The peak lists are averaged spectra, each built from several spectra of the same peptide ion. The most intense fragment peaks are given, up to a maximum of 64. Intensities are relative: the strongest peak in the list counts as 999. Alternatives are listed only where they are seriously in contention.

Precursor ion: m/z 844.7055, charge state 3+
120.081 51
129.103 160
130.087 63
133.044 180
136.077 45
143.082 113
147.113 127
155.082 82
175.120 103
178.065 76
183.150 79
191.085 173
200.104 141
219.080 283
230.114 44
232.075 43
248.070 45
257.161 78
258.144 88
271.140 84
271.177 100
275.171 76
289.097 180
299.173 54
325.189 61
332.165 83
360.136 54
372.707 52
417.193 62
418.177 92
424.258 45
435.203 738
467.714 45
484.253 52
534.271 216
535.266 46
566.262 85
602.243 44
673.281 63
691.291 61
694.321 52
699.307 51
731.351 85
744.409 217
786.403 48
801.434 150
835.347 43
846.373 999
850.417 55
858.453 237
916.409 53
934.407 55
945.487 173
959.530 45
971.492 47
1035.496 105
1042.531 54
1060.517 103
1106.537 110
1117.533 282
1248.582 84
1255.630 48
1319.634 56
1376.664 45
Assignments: y1 (147.11), y7 (801.43), y8 (858.45), y9 (945.49), y10 (1060.52), y11 (1117.53), b2 (219.08), b3 (332.17), b7 (691.29), b9 (835.35), b10 (934.41), y1-H2O (129.10), y1-NH3 (130.09), y10-H2O (1042.53), b2-CH4SO (155.08), b6-H2O (602.24), b7-H2O (673.28), b10-H2O (916.41), a2 (191.09), int. AGA (200.10), int. C[+57.0215]AG (289.10), int. GGPL (325.19), int. C[+57.0215]AGA (360.14), imm(C(cam)) (133.04)
Proposed sequence: AM[+15.9949]IC[+57.0215]AGASGVSSC[+57.0215]M[+15.9949]GDSGGPLVC[+57.0215]KK, probability 0.90
Modifications: oxidation on M2, carbamidomethylation on C4, carbamidomethylation on C13, oxidation on M14 and carbamidomethylation on C23
Molecular formula: C99H170N30O37S5
Calculated monoisotopic mass: 2531.0947 Da
Matched intensity: 39%

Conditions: Sample from Escherichia coli. Frag. method: HCD.